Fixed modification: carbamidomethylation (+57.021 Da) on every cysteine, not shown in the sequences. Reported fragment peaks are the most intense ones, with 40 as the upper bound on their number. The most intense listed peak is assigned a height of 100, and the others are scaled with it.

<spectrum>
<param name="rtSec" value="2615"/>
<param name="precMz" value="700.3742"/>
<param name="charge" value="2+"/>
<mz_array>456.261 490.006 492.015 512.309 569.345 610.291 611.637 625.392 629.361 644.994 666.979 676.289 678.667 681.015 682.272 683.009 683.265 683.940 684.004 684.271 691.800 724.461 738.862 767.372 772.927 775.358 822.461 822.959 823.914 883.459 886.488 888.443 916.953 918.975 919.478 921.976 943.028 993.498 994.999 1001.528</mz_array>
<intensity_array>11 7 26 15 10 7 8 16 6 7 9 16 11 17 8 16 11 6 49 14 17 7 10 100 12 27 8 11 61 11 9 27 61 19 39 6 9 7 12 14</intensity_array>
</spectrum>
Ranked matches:
#1 DLGLLIVDEEQR	highly likely, 90%
Molecular formula: C60H102N16O22 | Mass error: -1.2 ppm | Explained intensity: 17% | From protein: Transcription-repair-coupling factor (mfd, Q99WA0) | Location: 740-751 | Observed mass: 1398.734 Da | Stretches of unproven order: D1-L4, D8-R12
Fragment matches:
  512.309 b5
  625.392 b6
  676.289 y5
  724.461 b7
  775.358 y6
  888.443 y7
  1001.528 y8

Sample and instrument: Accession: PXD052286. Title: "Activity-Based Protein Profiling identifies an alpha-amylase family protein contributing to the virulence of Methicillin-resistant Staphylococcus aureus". organism=Staphylococcus aureus. Sample details: strain: USA300 JE2; material: cells; medium: tryptic soy agar with 100 mM MgCl2; time: 24 h growth; extract: streptavidin enrichment of probe-labelled proteins. Digestion was done with trypsin. Acquisition details: instrument LTQ Orbitrap, fragmentation CID.